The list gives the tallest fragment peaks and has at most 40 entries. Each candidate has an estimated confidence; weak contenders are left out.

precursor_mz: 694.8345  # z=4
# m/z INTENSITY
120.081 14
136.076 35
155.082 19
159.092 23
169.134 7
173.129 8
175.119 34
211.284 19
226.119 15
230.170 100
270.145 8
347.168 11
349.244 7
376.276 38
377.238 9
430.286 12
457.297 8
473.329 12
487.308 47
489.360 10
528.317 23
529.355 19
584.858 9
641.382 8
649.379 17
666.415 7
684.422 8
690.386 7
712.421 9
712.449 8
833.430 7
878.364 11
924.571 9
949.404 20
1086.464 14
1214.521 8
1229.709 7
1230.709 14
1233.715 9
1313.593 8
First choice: K(+229.16)EPGAYDWSSIVQHAC(+57.02)ELEGDR (prob. 0.85)
Modified residues: a TMT 6/10/11-plex tag on K1 and carbamidomethylation on C16
Chemical formula: C117[13C]4H183N32[15N]O40S
Error: -1.3 ppm
Share of listed intensity explained: 53%
Cleavages seen: 10 of 21
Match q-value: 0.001
Species: Mus musculus
Residues the ladder does not order: K1-E2, P3-G4, Y6-I11, C16-E19, G20-D21
Peak assignments: 136.076 [imm. Y] | 159.092 [imm. W] | 175.119 [y1] | 226.119 [int(PGA)] | 230.170 [cleaved tag] | 347.168 [y3] | 487.308 [b2] | 641.382 [b4] | 684.422 [a5] | 712.421 [b5] | 878.364 [y7] | 949.404 [y8] | 1086.464 [y9] | 1214.521 [y10] | 1313.593 [y11]

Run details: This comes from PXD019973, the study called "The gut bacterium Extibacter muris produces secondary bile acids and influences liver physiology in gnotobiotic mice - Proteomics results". Sample species: Mus musculus. Liver lysed in urea/CHAPS buffer, desalted, TMT-10-plex labelled; nano-UPLC (C18, 150 min gradient) on Q Exactive HF; search against mouse UniProt in ProteomeDiscoverer 2.2. Sample conditions: material: liver. Cleavage enzyme: trypsin. Spectrometer: Q Exactive HF.